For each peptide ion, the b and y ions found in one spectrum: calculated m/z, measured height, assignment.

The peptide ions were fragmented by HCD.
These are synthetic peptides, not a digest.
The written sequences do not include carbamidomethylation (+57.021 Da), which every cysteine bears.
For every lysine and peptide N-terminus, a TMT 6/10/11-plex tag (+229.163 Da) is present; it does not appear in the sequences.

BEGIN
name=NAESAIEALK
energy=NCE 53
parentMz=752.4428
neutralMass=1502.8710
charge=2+
1. [344.213:100] (b1)
2. [376.276:33] (y1)
3. [415.250:41] (b2)
4. [489.360:9] (y2)
5. [544.293:53] (b3)
6. [560.397:8] (y3)
7. [631.325:49] (b4)
8. [689.440:3] (y4)
9. [702.362:31] (b5)
10. [815.446:9] (b6)
11. [944.489:6] (b7)
END

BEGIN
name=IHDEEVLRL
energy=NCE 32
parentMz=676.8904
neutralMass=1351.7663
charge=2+
1. [288.203:10] (y2)
2. [343.254:85] (b1)
3. [362.695:7] (b4^2)
4. [401.287:7] (y3)
5. [427.216:67] (b5^2)
6. [476.750:43] (b6^2)
7. [480.313:21] (b2)
8. [500.355:33] (y4)
9. [505.767:23] (y8^2)
10. [533.293:7] (b7^2)
11. [595.340:100] (b3)
12. [611.343:71] (b8^2)
13. [629.398:26] (y5)
14. [724.383:17] (b4)
15. [758.441:95] (y6)
16. [853.425:37] (b5)
17. [873.468:26] (y7)
18. [952.494:24] (b6)
19. [1010.527:78] (y8)
20. [1065.578:14] (b7)
END

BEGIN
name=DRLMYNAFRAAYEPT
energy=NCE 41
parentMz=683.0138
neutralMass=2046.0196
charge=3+
1. [120.066:19] (y1)
2. [217.118:100] (y2)
3. [251.153:17] (b2^2)
4. [307.695:2] (b3^2)
5. [345.197:12] (b1)
6. [373.215:6] (b4^2)
7. [454.747:4] (b5^2)
8. [501.298:11] (b2)
9. [511.768:14] (b6^2)
10. [547.287:25] (b7^2)
11. [614.382:2] (b3)
12. [620.821:13] (b8^2)
13. [698.872:9] (b9^2)
14. [734.390:4] (b10^2)
15. [745.423:2] (b4)
16. [769.909:8] (b11^2)
17. [851.440:9] (b12^2)
18. [851.922:7] (y14^2)
19. [915.962:6] (b13^2)
20. [954.468:2] (y8)
21. [1022.529:4] (b6)
22. [1025.505:2] (y9)
23. [1093.566:3] (b7)
24. [1139.548:2] (y10)
25. [1240.635:4] (b8)
26. [1302.611:3] (y11)
END

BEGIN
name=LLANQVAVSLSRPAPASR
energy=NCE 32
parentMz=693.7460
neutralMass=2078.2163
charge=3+
1. [175.119:48] (y1)
2. [343.254:57] (b1)
3. [430.241:10] (y4)
4. [456.338:33] (b2)
5. [477.778:5] (y9^2)
6. [521.294:5] (y10^2)
7. [527.375:24] (b3)
8. [570.828:5] (y11^2)
9. [598.331:67] (y6)
10. [606.346:10] (y12^2)
11. [641.418:19] (b4)
12. [655.881:10] (y13^2)
13. [719.910:5] (y14^2)
14. [741.454:48] (b12^2)
15. [769.477:57] (b5)
16. [776.931:33] (y15^2)
17. [812.450:62] (y16^2)
18. [825.499:19] (b14^2)
19. [868.545:19] (b6)
20. [868.992:100] (y17^2)
21. [909.544:14] (b16^2)
22. [939.582:38] (b7)
23. [953.060:62] (b17^2)
24. [954.548:5] (y9)
25. [1038.651:10] (b8)
26. [1125.683:5] (b9)
END

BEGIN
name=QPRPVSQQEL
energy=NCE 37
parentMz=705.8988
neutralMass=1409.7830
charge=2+
1. [132.102:17] (y1)
2. [358.229:100] (b1)
3. [404.256:8] (b5^2)
4. [447.772:9] (b6^2)
5. [511.801:30] (b7^2)
6. [575.830:57] (b8^2)
7. [611.383:9] (b3)
8. [640.351:65] (b9^2)
9. [800.415:6] (y7)
10. [807.504:8] (b5)
11. [894.536:7] (b6)
12. [1022.594:9] (b7)
13. [1053.569:70] (y9)
14. [1150.653:9] (b8)
END

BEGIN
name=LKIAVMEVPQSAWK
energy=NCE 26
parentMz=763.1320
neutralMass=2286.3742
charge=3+
1. [376.276:6] (y1)
2. [442.820:3] (b4^2)
3. [473.271:48] (y6^2)
4. [492.355:9] (b5^2)
5. [522.806:3] (y7^2)
6. [557.875:6] (b6^2)
7. [562.355:9] (y2)
8. [622.396:45] (b7^2)
9. [633.392:6] (y3)
10. [671.930:100] (b8^2)
11. [720.424:12] (y4)
12. [784.486:6] (b10^2)
13. [828.002:3] (b11^2)
14. [863.521:3] (b12^2)
15. [945.536:39] (y6)
16. [1243.785:3] (b7)
17. [1342.853:12] (b8)
END

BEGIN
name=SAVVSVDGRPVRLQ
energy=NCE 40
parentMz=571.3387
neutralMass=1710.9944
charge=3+
1. [147.076:8] (y1)
2. [260.160:3] (y2)
3. [306.695:8] (y5^2)
4. [317.202:8] (b1)
5. [384.746:2] (y6^2)
6. [388.239:26] (b2)
7. [413.256:100] (y7^2)
8. [416.262:3] (y3)
9. [487.308:53] (b3)
10. [515.330:3] (y4)
11. [550.817:6] (b9^2)
12. [563.820:2] (y10^2)
13. [586.376:27] (b4)
14. [599.343:1] (b10^2)
15. [612.383:42] (y5)
16. [648.877:3] (b11^2)
17. [662.888:2] (y12^2)
18. [673.408:21] (b5)
19. [698.407:4] (y13^2)
20. [772.477:2] (b6)
21. [825.505:3] (y7)
22. [887.504:20] (b7)
23. [944.525:1] (b8)
END

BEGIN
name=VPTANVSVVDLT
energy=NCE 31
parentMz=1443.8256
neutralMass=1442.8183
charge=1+
1. [329.239:87] (b1)
2. [426.291:4] (b2)
3. [527.339:17] (b3)
4. [598.376:22] (b4)
5. [712.419:72] (b5)
6. [811.488:66] (b6)
7. [898.520:79] (b7)
8. [997.588:66] (b8)
9. [1096.656:46] (b9)
10. [1115.594:16] (y11)
11. [1211.683:100] (b10)
12. [1324.767:32] (b11)
END